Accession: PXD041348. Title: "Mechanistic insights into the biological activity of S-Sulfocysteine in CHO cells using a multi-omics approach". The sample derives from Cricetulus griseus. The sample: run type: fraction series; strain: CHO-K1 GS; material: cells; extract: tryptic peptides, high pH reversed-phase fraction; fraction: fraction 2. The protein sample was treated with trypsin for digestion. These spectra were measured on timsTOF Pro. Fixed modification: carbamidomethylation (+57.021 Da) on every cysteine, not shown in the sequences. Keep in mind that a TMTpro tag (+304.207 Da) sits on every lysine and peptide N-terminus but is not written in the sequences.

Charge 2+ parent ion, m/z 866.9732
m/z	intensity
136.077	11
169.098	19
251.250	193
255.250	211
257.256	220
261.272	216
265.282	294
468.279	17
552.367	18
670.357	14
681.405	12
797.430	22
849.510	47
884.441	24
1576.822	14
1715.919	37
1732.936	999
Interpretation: YSNQSPAETK [probable]
Explained intensity: 48%
Backbone bonds with an ion: 4 of 9
From protein: Cathepsin D (Ctsd, G3I4W7)
Species: Cricetulus griseus
Neutral mass: 1731.932 Da
Marked peaks:
mz,ion
552.367,y2+
681.405,y3+
849.510,y5+
468.279,b1+
884.441,b5+
1732.936,precursor+
136.077,imm. Y